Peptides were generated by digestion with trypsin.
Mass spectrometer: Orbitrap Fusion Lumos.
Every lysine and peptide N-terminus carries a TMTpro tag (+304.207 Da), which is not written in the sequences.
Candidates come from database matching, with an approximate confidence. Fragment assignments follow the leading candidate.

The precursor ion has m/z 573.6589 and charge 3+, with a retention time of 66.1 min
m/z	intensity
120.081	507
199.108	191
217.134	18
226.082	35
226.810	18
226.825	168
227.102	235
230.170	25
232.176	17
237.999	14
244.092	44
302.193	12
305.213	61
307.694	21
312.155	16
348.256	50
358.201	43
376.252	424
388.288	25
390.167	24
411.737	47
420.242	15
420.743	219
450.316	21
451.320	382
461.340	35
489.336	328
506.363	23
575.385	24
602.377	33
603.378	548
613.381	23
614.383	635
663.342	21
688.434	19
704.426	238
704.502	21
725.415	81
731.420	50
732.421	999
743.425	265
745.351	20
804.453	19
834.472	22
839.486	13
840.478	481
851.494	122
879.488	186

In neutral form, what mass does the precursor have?
The m/z less the proton mass (1.00728), all multiplied by 3, is 1717.955 Da.

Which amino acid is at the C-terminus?
Lysine (K)

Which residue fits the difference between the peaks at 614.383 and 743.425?
Subtraction gives 129.042, which matches the residue mass of glutamate (E) (129.043).

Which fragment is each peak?
- 451.320: y1
- 614.383: y2
- 307.694: y2^2+
- 743.425: y3
- 840.478: y4
- 420.743: y4^2+
- 376.252: b1
- 489.336: b2
- 603.378: b3
- 732.421: b4
- 879.488: b5
- 725.415: y3-H2O
- 411.737: y4-H2O^2+
- 348.256: a1
- 461.340: a2
- 575.385: a3
- 704.426: a4
- 851.494: a5
- 199.108: internal PE-CO
- 226.082: internal NE-H2O
- 227.102: internal PE
- 244.092: internal NE
- 390.167: internal PEY
- 120.081: imm F
- 305.213: tag ion

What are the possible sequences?
AINEFPEYK
Estimated probability: 99%

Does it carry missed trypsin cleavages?
None present.

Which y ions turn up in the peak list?
y1, y2, y3 and y4.